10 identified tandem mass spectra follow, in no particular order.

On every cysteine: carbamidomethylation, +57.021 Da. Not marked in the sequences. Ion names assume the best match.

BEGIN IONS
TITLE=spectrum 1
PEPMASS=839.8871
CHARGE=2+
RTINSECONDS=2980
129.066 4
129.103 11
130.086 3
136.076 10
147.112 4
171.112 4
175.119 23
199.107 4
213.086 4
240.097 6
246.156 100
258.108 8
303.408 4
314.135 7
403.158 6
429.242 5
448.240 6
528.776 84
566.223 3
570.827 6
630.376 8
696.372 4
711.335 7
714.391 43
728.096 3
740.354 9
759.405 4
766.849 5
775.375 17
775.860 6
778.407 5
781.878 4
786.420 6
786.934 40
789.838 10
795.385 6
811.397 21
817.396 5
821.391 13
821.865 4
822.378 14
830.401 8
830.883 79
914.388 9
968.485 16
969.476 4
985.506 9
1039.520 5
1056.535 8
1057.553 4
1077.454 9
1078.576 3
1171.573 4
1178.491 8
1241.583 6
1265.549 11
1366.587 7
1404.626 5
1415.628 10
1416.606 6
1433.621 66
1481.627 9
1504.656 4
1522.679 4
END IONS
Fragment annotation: 175.12 y(1) +R, 246.16 y(2) +A, 630.38 y(5) +IRD, 759.41 y(6) +E, 985.51 y(8) +PE, 1056.54 y(9) +A, 528.78 y(9)++, 1171.57 y(10) +D, 711.34 y(12)++ +YS, 775.38 y(13)++ +Q, 258.11 b(2) +EQ, 1433.62 b(12), 1504.66 b(13) +A, 968.49 y(8)-NH3, 1039.52 y(9)-NH3, 1241.58 y(11)-NH3, 1404.63 y(12)-NH3, 766.85 y(13)-NH3++, 240.10 b(2)-H2O, 403.16 b(3)-H2O, 1416.61 b(12)-NH3, 830.88 precursor-H2O++, 740.35 int. PEEIRD, 136.08 Y immonium
Rank 1: EQYSDAPEEIRDAR
Confidence in the match: 99%
Close rivals: none
Modifications: none | Matched intensity: 59% | Protein's organism: Homo sapiens | Neutral mass: 1677.760 Da

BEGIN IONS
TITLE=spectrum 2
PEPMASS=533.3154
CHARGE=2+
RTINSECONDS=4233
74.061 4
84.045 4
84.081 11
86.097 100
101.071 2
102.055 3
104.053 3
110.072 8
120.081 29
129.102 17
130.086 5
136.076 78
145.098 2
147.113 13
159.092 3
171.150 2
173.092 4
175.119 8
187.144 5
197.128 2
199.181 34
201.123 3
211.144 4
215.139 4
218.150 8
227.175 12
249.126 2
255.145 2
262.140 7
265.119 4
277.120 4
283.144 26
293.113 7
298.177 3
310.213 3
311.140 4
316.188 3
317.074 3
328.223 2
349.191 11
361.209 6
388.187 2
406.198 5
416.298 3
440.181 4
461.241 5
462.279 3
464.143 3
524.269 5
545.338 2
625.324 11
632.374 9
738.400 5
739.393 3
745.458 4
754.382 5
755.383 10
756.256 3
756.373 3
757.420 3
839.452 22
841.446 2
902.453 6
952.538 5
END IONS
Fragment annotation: 147.11 y(1) +K, 262.14 y(2) +D, 361.21 y(3) +V, 524.27 y(4) +Y, 625.32 y(5) +T, 738.40 y(6) +L, 839.45 y(7) +T, 952.54 y(8) +L, 227.18 b(2) +IL, 328.22 b(3) +T, 129.10 y(1)-H2O, 130.09 y(1)-NH3, 310.21 b(3)-H2O, 199.18 a(2), 187.14 int. LT-CO, 197.13 int. LT-H2O, 215.14 int. LT, 265.12 int. TY, 298.18 int. TLT-H2O, 316.19 int. TLT, 74.06 T immonium, 84.08 K-NH3 immonium, 86.10 L/I immonium, 136.08 Y immonium
Rank 1: ILTLTYVDK
Confidence in the match: 99%
Close rivals: none
Modifications: none | Matched intensity: 62% | Protein's organism: Homo sapiens | Neutral mass: 1064.616 Da

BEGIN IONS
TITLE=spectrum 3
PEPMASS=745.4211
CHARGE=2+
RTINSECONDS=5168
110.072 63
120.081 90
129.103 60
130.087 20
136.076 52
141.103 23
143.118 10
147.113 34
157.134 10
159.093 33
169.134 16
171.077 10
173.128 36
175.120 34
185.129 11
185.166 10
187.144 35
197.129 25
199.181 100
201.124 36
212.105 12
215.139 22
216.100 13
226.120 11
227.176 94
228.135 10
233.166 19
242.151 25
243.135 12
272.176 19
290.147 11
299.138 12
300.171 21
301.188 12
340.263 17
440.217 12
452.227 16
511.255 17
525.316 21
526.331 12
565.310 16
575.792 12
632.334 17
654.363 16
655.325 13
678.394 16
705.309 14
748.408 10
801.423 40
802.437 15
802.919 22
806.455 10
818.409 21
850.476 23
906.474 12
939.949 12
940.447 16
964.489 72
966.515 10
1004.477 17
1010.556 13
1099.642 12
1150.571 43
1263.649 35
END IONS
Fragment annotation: 147.11 y(1) +K, 525.32 y(4) +HQL, 654.36 y(5) +E, 801.42 y(6) +F, 964.49 y(7) +Y, 1150.57 y(8) +W, 575.79 y(8)++, 1263.65 y(9) +L, 632.33 y(9)++, 227.18 b(2) +LI, 340.26 b(3) +L, 526.33 b(4) +W, 129.10 y(1)-H2O, 130.09 y(1)-NH3, 199.18 a(2), 242.15 int. QL, 272.18 int. LW-CO, 300.17 int. LW, 110.07 H immonium, 120.08 F immonium, 136.08 Y immonium, 159.09 W immonium
Rank 1: LILWYFEHQLK
Confidence in the match: 99%
Close rivals: none
Modifications: none | Matched intensity: 57% | Protein's organism: Homo sapiens | Neutral mass: 1488.828 Da

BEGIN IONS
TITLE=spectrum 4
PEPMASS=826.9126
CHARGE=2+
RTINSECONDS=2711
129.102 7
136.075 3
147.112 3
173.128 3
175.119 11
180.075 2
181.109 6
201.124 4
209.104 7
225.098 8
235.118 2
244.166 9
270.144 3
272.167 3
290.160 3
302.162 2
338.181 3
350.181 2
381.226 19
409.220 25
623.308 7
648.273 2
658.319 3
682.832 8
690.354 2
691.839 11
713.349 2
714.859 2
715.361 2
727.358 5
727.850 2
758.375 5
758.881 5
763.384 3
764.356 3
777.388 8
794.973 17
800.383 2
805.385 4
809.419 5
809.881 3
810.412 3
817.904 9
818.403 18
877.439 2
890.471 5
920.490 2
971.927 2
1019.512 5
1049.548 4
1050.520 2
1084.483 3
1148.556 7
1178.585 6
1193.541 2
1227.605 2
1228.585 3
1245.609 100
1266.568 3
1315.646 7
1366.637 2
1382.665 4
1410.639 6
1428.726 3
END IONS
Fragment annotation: 175.12 y(1) +R, 920.49 y(7), 1049.55 y(8) +E, 1178.59 y(9) +E, 1315.65 y(10) +H, 658.32 y(10)++, 1428.73 y(11) +L, 714.86 y(11)++, 758.38 y(12)++ +S, 225.10 b(2) +HS, 338.18 b(3) +L, 817.90 precursor-H2O++, 818.40 precursor-NH3++, 715.36 y(11)++ iso1, 758.88 y(12)++ iso1
Rank 1: HSLHEEENNIFKR
Confidence in the match: 99%
Close rivals: none
Modifications: none | Matched intensity: 21% | Protein's organism: Homo sapiens | Neutral mass: 1651.811 Da

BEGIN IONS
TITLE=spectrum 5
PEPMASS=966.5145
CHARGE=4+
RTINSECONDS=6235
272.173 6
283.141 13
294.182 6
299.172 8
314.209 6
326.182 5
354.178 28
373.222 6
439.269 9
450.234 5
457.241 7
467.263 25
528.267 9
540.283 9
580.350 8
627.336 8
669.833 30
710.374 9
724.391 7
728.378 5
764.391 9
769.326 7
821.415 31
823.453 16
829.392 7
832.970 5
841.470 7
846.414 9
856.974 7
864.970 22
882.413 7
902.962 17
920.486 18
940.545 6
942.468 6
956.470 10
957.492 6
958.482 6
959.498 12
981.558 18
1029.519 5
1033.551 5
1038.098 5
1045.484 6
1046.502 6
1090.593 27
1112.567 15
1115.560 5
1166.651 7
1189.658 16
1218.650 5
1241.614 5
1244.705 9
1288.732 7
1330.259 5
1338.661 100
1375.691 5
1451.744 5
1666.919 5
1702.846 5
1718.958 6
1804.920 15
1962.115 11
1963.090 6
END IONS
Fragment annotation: 294.18 y(2) +FK, 457.24 y(3) +Y, 956.47 y(7), 1112.57 y(9) +GV, 1241.61 y(10) +E, 1338.66 y(11) +P, 669.83 y(11)++, 1451.74 y(12) +I, 1804.92 y(16), 902.96 y(16)++, 846.41 b(9), 959.50 b(10) +L, 1375.69 b(14), 829.39 b(9)-NH3, 942.47 b(10)-NH3, 1115.56 b(12)-H2O, 1702.85 b(18)-NH3, 283.14 int. PQG, 314.21 int. SII, 354.18 int. PQGA, 467.26 int. PQGAI
Rank 1: GIFNSNGGVLSSIETGVSIIIPQGAIPEGVEQEIYFK
Confidence in the match: 90%
Close rivals: none
Modifications: none | Matched intensity: 46% | Protein's organism: Homo sapiens | Neutral mass: 3862.029 Da

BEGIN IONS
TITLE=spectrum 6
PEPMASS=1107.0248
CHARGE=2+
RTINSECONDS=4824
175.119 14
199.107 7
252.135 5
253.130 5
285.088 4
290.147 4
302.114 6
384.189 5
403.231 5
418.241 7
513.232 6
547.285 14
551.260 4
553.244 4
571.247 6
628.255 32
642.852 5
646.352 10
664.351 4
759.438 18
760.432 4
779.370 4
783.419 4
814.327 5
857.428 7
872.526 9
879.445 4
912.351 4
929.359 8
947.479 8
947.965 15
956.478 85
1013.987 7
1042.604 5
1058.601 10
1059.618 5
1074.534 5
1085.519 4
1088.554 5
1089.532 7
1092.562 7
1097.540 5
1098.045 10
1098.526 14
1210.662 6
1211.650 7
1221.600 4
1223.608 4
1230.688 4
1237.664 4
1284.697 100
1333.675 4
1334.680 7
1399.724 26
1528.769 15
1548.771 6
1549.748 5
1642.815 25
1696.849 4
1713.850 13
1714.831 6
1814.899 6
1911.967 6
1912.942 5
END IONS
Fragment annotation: 175.12 y(1) +R, 290.15 y(2) +D, 418.24 y(3) +K, 547.29 y(4) +E, 646.35 y(5) +V, 759.44 y(6) +L, 872.53 y(7) +I, 1058.60 y(8) +W, 1284.70 y(10) +PE, 642.85 y(10)++, 1399.72 y(11) +D, 1528.77 y(12) +E, 1642.82 y(13) +N, 1713.85 y(14) +A, 857.43 y(14)++, 1814.90 y(15) +T, 956.48 y(16)++ +P, 1013.99 y(17)++ +D, 302.11 b(2) +WD, 571.25 b(5) +PTA, 929.36 b(8) +NED, 947.48 y(16)-H2O++, 947.97 y(16)-NH3++, 553.24 b(5)-H2O, 1098.53 precursor-NH3++, 199.11 int. PT, 384.19 int. PTAN, 513.23 int. PTANE, 628.26 int. PTANED
Rank 1: WDPTANEDPEWILVEKDR
Confidence in the match: 99%
Close rivals: none
Modifications: none | Matched intensity: 73% | Protein's organism: Homo sapiens | Neutral mass: 2212.035 Da

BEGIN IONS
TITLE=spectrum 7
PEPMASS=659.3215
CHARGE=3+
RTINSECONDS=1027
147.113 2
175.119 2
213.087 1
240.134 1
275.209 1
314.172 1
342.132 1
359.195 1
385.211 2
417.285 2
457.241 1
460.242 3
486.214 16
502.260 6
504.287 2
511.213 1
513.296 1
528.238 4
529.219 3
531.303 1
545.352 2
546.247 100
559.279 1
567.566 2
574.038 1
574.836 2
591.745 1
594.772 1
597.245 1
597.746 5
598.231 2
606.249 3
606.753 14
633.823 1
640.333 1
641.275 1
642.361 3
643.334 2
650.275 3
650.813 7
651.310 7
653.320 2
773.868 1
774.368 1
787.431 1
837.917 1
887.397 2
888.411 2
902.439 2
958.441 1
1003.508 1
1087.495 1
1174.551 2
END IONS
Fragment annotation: 147.11 y(1) +K, 460.24 y(4) +PSE, 787.43 y(7) +AQK, 1003.51 y(9) +SE, 502.26 y(9)++, 773.87 y(14)++, 837.92 y(15)++ +K, 902.44 y(16)++ +E, 559.28 b(5), 385.21 y(7)-H2O++, 653.32 precursor-H2O+++, 774.37 y(14)++ iso1
Rank 1: ATEKENGDKSEAQKPSEK
Confidence in the match: 90%
Close rivals: none
Modifications: none | Matched intensity: 11% | Protein's organism: Homo sapiens | Neutral mass: 1974.943 Da

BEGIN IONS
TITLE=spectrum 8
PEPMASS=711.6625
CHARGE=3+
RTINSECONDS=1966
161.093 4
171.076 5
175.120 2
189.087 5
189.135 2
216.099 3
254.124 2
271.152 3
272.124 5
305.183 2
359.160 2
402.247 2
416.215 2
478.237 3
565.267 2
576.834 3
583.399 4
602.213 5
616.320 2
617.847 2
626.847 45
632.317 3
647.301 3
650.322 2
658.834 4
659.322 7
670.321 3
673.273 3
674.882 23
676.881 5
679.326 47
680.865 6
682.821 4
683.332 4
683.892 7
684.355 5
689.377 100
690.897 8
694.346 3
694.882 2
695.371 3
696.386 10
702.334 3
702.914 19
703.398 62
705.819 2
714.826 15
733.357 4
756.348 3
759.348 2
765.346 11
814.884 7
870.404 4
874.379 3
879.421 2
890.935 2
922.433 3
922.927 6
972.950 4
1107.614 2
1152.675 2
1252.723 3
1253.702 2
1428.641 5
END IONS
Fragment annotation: 478.24 y(4), 565.27 y(5) +S, 702.33 y(6) +H, 759.35 y(7) +G, 874.38 y(8) +D, 1428.64 y(13), 714.83 y(13)++, 765.35 y(14)++ +T, 814.88 y(15)++ +V, 922.43 y(17)++ +SQ, 972.95 y(18)++ +T, 189.09 b(2) +ST, 705.82 y(13)-H2O++, 733.36 y(14)-CH4SO++, 756.35 y(14)-H2O++, 870.40 y(16)-NH3++, 171.08 b(2)-H2O, 272.12 b(3)-H2O, 359.16 b(4)-H2O, 161.09 a(2), 922.93 y(17)++ iso1
Rank 1: STTSQVTPAEEKDGHSPM(ox)SK
Confidence in the match: 99%
Close rivals: none
Modifications: oxidation on M18 | Matched intensity: 19% | Protein's organism: Homo sapiens | Neutral mass: 2131.966 Da

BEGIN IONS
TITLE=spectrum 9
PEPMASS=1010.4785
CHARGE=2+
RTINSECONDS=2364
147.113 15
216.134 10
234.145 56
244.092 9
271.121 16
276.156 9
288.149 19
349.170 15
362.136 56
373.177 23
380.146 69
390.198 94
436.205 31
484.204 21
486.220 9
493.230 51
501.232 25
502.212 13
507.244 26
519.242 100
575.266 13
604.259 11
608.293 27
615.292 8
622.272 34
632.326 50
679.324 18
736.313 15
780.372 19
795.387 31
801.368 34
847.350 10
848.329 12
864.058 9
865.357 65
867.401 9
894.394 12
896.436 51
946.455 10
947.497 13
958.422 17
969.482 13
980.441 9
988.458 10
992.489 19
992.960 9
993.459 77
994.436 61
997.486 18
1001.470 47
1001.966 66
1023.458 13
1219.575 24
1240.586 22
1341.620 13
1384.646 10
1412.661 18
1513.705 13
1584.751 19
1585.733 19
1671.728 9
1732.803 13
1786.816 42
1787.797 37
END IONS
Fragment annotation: 147.11 y(1) +K, 234.15 y(2) +S, 349.17 y(3) +D, 436.21 y(4) +S, 507.24 y(5) +A, 608.29 y(6) +T, 679.32 y(7) +A, 780.37 y(8) +T, 1023.46 y(10) +NE, 1219.58 y(12) +PV, 1732.80 y(17), 288.15 b(2) +MR, 801.37 b(7), 997.49 b(9) +PV, 1240.59 b(11) +NE, 1341.62 b(12) +T, 1412.66 b(13) +A, 1513.71 b(14) +T, 1584.75 b(15) +A, 1786.82 b(17) +SD, 216.13 y(2)-H2O, 271.12 b(2)-NH3, 1001.47 precursor-H2O++, 1001.97 precursor-NH3++
Rank 1: MRPNSNTPVNETATASDSK
Confidence in the match: 99%
Close rivals: none
Modifications: none | Matched intensity: 35% | Protein's organism: Homo sapiens | Neutral mass: 2018.942 Da

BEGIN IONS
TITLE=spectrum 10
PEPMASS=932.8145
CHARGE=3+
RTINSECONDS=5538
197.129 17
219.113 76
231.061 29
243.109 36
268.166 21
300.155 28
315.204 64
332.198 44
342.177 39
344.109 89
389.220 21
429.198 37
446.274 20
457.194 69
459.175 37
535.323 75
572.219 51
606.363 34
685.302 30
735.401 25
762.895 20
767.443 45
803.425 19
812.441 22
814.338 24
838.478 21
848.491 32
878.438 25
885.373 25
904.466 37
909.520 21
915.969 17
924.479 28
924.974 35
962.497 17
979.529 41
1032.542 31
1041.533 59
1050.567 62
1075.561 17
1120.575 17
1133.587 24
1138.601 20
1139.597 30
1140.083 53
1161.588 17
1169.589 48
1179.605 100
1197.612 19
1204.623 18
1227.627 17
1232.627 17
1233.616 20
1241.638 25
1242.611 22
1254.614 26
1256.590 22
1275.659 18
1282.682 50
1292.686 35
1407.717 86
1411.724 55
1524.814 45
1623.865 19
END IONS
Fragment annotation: 315.20 y(3) +PAK, 767.44 y(9), 838.48 y(10) +A, 909.52 y(11) +A, 1197.61 y(27)++, 219.11 b(2) +AF, 332.20 b(3) +L, 1161.59 b(12), 1232.63 b(13) +A
Rank 1: AFLADPSAFVAAAPVAADTTAAPAAAAAPAK
Confidence in the match: 90%
Close rivals: none
Modifications: none | Matched intensity: 14% | Protein's organism: Homo sapiens | Neutral mass: 2795.422 Da

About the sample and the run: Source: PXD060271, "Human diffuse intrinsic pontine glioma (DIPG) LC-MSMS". The sample was sourced from Homo sapiens. Sample details: material: cells; extract: anti-Flag immunoprecipitation. Digestion of the proteins employed trypsin. Fragment spectra were generated by HCD and measured on Q Exactive HF.